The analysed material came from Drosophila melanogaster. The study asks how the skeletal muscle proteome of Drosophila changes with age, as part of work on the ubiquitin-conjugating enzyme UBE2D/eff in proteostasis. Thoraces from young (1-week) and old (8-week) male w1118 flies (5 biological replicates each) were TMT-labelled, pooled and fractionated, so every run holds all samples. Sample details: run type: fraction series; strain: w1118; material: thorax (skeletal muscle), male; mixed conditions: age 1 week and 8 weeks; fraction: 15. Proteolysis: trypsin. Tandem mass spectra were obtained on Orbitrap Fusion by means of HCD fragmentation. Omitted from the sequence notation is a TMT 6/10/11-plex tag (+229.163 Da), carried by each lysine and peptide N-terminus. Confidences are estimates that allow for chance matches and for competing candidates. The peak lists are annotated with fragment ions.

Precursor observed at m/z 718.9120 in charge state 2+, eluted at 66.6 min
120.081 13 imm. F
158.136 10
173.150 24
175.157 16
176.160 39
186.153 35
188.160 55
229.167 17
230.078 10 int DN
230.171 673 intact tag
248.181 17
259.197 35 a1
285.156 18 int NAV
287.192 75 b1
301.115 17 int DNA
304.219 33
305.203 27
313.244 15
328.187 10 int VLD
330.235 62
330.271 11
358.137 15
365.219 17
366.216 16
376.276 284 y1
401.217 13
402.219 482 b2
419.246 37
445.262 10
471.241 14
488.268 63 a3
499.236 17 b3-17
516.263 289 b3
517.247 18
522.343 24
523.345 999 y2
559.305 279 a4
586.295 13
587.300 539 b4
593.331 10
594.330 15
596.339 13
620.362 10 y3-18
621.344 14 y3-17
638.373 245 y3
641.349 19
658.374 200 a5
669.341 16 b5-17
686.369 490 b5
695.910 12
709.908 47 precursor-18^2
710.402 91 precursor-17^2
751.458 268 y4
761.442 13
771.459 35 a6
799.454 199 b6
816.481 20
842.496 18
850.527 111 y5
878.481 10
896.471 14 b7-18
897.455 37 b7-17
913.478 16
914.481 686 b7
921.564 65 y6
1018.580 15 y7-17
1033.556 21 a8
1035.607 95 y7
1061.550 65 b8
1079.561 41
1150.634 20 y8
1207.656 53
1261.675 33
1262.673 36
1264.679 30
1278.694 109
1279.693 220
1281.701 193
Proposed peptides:
1) GDNAVLDFK | almost certain
PTMs: only the fixed ones; Formula: C59[13C]8H107N13[15N]2O19; Error: +1.2 ppm; Share of listed intensity explained: 82%; Cleavages seen: 8 of 8; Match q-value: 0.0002; Source protein: Signal peptidase complex subunit 3 (Spase22-23, Q9VCA9); Location: 113-121; Observed mass: 1435.809 Da; Residues the ladder does not order: none